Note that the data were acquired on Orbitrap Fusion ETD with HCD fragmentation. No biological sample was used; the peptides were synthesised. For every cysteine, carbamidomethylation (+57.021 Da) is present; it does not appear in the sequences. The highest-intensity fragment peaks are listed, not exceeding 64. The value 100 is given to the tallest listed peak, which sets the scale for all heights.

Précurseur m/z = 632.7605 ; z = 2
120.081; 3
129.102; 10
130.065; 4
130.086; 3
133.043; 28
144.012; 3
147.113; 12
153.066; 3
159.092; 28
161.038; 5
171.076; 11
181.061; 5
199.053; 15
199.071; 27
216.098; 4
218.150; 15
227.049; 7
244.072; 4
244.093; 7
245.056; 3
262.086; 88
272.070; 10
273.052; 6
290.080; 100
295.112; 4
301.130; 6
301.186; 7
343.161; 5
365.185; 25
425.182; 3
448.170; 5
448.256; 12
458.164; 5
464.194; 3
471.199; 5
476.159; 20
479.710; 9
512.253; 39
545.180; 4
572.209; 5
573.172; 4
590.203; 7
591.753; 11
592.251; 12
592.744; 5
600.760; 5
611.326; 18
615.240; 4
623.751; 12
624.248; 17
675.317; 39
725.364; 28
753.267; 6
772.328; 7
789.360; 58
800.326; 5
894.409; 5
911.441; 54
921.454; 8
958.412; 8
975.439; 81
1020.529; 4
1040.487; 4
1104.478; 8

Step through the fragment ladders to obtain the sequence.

The neutral mass calculated from the precursor m/z 632.7605 and charge 2+ is 1263.506 Da.

Series: y; read from: C-terminus; start: water plus a proton (19.018):
y1 147.113: +128.095 = K
y2 218.150: +71.037 = A
y3 365.185: +147.035 = M(+15.99)
y4 512.253: +147.068 = F
y5 675.317: +163.064 = Y
y6 789.360: +114.043 = N
y7 975.439: +186.079 = W
y8 1104.478: +129.039 = E
Beyond the last y ion, up to the whole peptide (MH+): 160.04 = C(+57.02)

Starting from a proton (1.007), the b series reads from the N-terminus:
b2 290.080: +289.073 = a gap that could be C(+57.02) + E
b3 476.159: +186.079 = W
b4 590.203: +114.044 = N
b5 753.267: +163.064 = Y

The peptide comes out as CEWNYFM[Oxidation]AK, calculated mass 1263.505 Da.

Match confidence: very high, 99%
Fragment assignments: 120.081 immonium F | 129.102 y1-H2O | 130.086 y1-NH3 | 133.043 a1 | 147.113 y1 | 159.092 immonium W | 218.150 y2 | 262.086 a2 | 272.070 b2-H2O | 290.080 b2 | 295.112 internal FM[Oxidation] | 301.130 internal WN | 301.186 y3-CH4SO | 365.185 y3 | 425.182 internal NYF | 448.256 y4-CH4SO | 464.194 internal WNY | 476.159 b3 | 479.710 y7-NH3(2+) | 512.253 y4 | 572.209 internal NYFM[Oxidation] | 573.172 b4-NH3 | 590.203 b4 | 600.760 p-CH4SO(2+) | 611.326 y5-CH4SO | 623.751 p-H2O(2+) | 624.248 p-NH3(2+) | 675.317 y5 | 725.364 y6-CH4SO | 753.267 b5 | 772.328 y6-NH3 | 789.360 y6 | 911.441 y7-CH4SO | 958.412 y7-NH3 | 975.439 y7 | 1040.487 y8-CH4SO | 1104.478 y8